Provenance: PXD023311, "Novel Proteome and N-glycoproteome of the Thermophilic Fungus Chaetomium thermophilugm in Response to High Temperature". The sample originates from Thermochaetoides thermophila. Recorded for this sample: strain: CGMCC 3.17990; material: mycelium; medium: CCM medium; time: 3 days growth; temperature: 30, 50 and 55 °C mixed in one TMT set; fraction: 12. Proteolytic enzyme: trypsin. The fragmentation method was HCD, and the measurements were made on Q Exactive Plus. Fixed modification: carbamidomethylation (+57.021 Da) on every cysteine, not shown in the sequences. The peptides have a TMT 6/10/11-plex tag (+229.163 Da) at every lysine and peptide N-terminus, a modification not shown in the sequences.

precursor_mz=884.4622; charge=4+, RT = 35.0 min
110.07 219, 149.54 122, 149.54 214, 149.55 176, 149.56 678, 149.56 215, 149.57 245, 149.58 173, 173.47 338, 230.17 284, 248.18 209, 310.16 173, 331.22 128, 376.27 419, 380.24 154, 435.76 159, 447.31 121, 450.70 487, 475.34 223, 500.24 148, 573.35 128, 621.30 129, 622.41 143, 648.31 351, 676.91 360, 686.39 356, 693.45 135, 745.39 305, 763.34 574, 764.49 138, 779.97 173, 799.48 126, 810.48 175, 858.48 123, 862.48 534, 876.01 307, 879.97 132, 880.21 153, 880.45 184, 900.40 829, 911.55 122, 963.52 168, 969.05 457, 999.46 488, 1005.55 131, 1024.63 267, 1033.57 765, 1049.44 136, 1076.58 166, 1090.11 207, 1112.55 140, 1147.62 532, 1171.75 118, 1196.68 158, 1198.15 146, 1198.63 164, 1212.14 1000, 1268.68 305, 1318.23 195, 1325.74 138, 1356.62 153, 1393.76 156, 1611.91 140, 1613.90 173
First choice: EVLDIAAAALRPGITTDEIDEIVHN[Deamidated]ACIER
Assignment confidence: very likely
Elemental formula: C149[13C]4H253N40[15N]O52S
Calculated mass: 3533.8239 Da
Protein match: Methionine aminopeptidase (CTHT_0017810, G0S2M9)
Location: 99-128
Species: Chaetomium thermophilum
Neutral mass: 3533.820 Da
Order taken from the database: E1-D4, A6-R11, P12-I14, T15-D17, A26-R30
Labelled peaks: 110.07 imm(H) | 230.17 cleaved tag | 331.22 a1 | 450.70 y7 2+ | 500.24 y8 2+ | 621.30 y10 2+ | 648.31 y5 | 676.91 b11 2+ | 686.39 b4 | 763.34 y6 | 799.48 b5 | 810.48 b14 2+ | 879.97 parent-H2O 4+ | 880.21 parent-NH3 4+ | 900.40 y7 | 969.05 b17 2+ | 999.46 y8 | 1033.57 b18 2+ | 1090.11 b19 2+ | 1112.55 y9 | 1147.62 b20 2+ | 1212.14 b21 2+ | 1268.68 b22 2+ | 1318.23 b23 2+ | 1356.62 y11